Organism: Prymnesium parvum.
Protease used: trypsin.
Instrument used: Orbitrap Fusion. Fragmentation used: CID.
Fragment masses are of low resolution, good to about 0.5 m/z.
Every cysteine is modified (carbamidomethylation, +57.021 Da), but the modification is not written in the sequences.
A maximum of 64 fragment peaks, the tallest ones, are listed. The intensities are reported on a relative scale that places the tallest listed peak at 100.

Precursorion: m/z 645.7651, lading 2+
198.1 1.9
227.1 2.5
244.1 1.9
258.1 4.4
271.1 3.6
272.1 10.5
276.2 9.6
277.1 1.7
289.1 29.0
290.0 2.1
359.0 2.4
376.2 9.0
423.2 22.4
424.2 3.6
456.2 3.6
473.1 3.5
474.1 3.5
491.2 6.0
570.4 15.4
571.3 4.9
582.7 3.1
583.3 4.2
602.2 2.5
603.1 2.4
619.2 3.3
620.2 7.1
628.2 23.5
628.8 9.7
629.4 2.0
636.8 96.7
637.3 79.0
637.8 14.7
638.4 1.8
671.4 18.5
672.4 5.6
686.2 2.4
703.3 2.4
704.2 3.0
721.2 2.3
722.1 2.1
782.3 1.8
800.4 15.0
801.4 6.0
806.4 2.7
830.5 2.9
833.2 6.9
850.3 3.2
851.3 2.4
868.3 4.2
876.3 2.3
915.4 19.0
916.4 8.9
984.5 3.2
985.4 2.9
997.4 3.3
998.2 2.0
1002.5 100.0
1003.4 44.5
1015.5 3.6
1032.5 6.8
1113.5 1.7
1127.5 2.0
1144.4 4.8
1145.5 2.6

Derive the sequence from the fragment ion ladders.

The 2+ precursor at m/z 645.7651 corresponds to a neutral mass of 1289.516 Da.

y series, C-terminal end first, starting from the mass of water plus a proton (19.018):
y2 276.2: +257.2 = a mass that would fit A + W, or C(+57.02) + P, or E + K/Q, or R + T
y3 423.2: +147.0 = F
y4 570.4: +147.2 = F
y5 671.4: +101.0 = T
y6 800.4: +129.0 = E
y7 915.4: +115.0 = D
y8 1002.5: +87.1 = S
What is left from the last y ion to MH+: 288.0 = a mass that would fit C(+57.02) + K/Q

b ladder, starting at 1.007 for a proton, read from the N-terminus:
b2 289.1: +288.1 = a mass that would fit C(+57.02) + K/Q
b3 376.2: +87.1 = S
b4 491.2: +115.0 = D
b5 620.2: +129.0 = E
b6 721.2: +101.0 = T
b7 868.3: +147.1 = F
b8 1015.5: +147.2 = F
b9 1144.4: +128.9 = E
Last b ion to MH+ minus water: 128.1 = K/Q

These steps get as far as {288.1}SDETFFE(K/Q), leaving the gaps open.

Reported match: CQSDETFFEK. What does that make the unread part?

- C[Carbamidomethyl]Q: calculated 288.089, observed 288.1
Whole peptide: calculated 1289.523 Da, measured 1289.516.

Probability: 99%
Matched peaks: y2-H2O = 258.1, b2-H2O = 271.1, b2-NH3 = 272.1, y2 = 276.2, b2 = 289.1, b3-NH3 = 359.0, b3 = 376.2, y3 = 423.2, y3 iso1 = 424.2, b4-H2O = 473.1, b4-NH3 = 474.1, b4 = 491.2, y4 = 570.4, y4 iso1 = 571.3, b5-H2O = 602.2, b5 = 620.2, parent-H2O^2 = 636.8, y5 = 671.4, y5 iso1 = 672.4, b6-H2O = 703.3, b6-NH3 = 704.2, b6 = 721.2, y6-H2O = 782.3, y6 = 800.4, y6 iso1 = 801.4, b7-H2O = 850.3, b7 = 868.3, y7 = 915.4, y7 iso1 = 916.4, y8-H2O = 984.5, b8-H2O = 997.4, y8 = 1002.5, y8 iso1 = 1003.4, b8 = 1015.5, y9-NH3 = 1113.5, b9-NH3 = 1127.5, b9 = 1144.4, b9 iso1 = 1145.5